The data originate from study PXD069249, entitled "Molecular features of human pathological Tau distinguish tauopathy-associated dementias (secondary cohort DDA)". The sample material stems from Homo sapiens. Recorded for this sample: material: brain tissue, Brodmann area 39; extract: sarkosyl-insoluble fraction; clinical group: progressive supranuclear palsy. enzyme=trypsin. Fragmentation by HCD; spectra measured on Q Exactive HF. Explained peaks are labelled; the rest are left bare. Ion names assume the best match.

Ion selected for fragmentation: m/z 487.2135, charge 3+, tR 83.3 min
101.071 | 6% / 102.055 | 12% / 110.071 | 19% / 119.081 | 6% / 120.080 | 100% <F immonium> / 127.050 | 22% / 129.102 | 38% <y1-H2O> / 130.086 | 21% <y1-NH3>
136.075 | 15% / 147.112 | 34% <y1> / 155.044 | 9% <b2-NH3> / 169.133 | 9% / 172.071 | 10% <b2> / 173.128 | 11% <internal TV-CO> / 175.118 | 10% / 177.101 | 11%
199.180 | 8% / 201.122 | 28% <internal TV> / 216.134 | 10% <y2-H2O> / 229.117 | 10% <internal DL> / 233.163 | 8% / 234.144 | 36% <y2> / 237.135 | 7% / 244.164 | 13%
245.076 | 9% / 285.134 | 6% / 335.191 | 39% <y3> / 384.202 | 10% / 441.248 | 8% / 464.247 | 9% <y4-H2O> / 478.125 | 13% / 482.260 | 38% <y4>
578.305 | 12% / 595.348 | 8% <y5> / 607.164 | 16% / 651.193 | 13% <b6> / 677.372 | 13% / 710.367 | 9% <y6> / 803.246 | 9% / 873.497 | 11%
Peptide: GNPTVEVDLFTSK with an iron(III) ion in place of three protons (+52.911 Da); the site is not settled
Assignment confidence: 90%
Alternative assignments: none close
Taxon: Homo sapiens